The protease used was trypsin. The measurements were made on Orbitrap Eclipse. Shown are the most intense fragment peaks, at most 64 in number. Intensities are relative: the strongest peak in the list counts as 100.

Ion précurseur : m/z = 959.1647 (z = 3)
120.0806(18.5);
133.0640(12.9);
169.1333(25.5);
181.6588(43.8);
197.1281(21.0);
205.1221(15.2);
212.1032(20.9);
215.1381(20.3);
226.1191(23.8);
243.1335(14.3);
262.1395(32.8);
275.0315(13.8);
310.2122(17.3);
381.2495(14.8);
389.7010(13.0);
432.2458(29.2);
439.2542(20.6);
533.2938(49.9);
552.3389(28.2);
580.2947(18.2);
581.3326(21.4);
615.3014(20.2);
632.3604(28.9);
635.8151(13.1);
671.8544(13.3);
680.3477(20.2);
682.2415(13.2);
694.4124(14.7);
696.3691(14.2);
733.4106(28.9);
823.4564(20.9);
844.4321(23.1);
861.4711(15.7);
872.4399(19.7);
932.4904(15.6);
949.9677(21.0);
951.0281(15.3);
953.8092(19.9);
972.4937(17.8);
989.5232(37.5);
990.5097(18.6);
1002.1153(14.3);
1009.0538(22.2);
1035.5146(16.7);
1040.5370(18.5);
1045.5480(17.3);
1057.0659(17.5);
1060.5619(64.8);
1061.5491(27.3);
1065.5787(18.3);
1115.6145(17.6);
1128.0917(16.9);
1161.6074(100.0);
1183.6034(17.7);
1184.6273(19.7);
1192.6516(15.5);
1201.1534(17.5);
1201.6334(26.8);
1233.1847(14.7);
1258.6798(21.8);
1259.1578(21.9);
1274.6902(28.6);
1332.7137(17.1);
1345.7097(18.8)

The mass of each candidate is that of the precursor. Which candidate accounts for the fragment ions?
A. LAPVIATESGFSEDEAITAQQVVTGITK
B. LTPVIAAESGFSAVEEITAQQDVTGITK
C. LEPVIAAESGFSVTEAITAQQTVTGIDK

C
The counts of b and y ions that match are 1 for A, 7 for B and 15 for C.

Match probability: 90%
Peak assignments:
262.1395	y2
432.2458	y4
533.2938	y5
632.3604	y6
733.4106	y7
861.4711	y8
989.5232	y9
1060.5619	y10
1161.6074	y11
1274.6902	y12
243.1335	b2
439.2542	b4
552.3389	b5
694.4124	b7
823.4564	b8
844.4321	y8-NH3
972.4937	y9-NH3
1183.6034	b12-H2O
215.1381	a2
169.1333	PV-CO internal
197.1281	PV internal
310.2122	PVI internal
381.2495	PVIA internal
581.3326	PVIAAE internal
120.0806	imm(F)